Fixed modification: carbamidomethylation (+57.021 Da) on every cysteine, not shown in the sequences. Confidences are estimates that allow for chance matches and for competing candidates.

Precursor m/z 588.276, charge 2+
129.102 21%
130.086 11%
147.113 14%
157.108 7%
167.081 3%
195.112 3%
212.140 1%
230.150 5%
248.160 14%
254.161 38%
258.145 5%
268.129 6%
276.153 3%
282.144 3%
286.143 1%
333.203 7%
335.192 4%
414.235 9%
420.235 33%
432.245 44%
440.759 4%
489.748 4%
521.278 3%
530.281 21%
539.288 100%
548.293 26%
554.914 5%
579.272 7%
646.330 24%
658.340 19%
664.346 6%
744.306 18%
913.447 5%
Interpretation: RPPS[+79.9663]PEPSTK
Chance of being right: 99%
Molecular formula: C47H79N14O19P; Explained intensity: 78%; Bond coverage: 6 of 9; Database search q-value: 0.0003; Protein match: Spectrin beta chain, non-erythrocytic 1 (SPTBN1, Q01082); Taxon: Homo sapiens
Peak identities:
129.102 21% [y1-H2O]
130.086 11% [y1-NH3]
147.113 14% [y1]
157.108 7% [?]
167.081 3% [?]
195.112 3% [int(PP)]
212.140 1% [?]
230.150 5% [y2-H2O]
248.160 14% [y2]
254.161 38% [b2]
258.145 5% [?]
268.129 6% [?]
276.153 3% [?]
282.144 3% [?]
286.143 1% [?]
333.203 7% [b3-H2O]
335.192 4% [y3]
414.235 9% [y4-H2O]
420.235 33% [b4-H3PO4]
432.245 44% [y4]
440.759 4% [?]
489.748 4% [?]
521.278 3% [?]
530.281 21% [?]
539.288 100% [prec-H3PO4++]
548.293 26% [?]
554.914 5% [?]
579.272 7% [prec-H2O++]
646.330 24% [b6-H3PO4]
658.340 19% [y6]
664.346 6% [?]
744.306 18% [b6]
913.447 5% [?]

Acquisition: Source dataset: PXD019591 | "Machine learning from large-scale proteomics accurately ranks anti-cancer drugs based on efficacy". Sample organism: Homo sapiens. Recorded for this sample: material: cancer cell line. Digestion: trypsin. MS/MS acquired on Q Exactive Plus.